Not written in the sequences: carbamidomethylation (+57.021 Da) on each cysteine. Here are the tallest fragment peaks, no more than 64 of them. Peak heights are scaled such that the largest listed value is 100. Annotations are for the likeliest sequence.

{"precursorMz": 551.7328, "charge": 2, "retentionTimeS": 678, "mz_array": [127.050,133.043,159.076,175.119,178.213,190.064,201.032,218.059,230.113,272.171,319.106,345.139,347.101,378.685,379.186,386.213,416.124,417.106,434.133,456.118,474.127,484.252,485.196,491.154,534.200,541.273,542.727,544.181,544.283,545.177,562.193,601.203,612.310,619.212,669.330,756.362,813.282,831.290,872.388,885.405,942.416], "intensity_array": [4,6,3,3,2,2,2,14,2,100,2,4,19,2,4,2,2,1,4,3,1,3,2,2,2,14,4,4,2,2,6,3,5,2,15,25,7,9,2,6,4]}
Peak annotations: 133.043 -> a1, 175.119 -> y1, 190.064 -> a2, 218.059 -> b2, 272.171 -> y2, 319.106 -> a3, 345.139 -> internal ESGA, 347.101 -> b3, 378.685 -> y8++, 416.124 -> b4-H2O, 434.133 -> b4, 484.252 -> y4, 491.154 -> b5, 534.200 -> a6, 541.273 -> y5, 542.727 -> prec-H2O++, 544.181 -> b6-H2O, 545.177 -> b6-H2O M+1, 562.193 -> b6, 601.203 -> b7-H2O, 612.310 -> y6, 619.212 -> b7, 669.330 -> y7, 756.362 -> y8, 813.282 -> b9-H2O, 831.290 -> b9, 885.405 -> y9
Proposed peptide: CGESGAGPDPR (secure)
Modifications: only the fixed ones
Formula: C42H67N15O18S
Backbone bonds with an ion: 8 of 10
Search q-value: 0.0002
Neutral mass: 1101.451 Da
Order taken from the database: C1-G2, P8-D9

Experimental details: Sample conditions: run type: standard; material: synthetic tryptic peptide pool. Instrument = Orbitrap Fusion ETD; fragmentation = HCD. Origin: chemical peptide synthesis.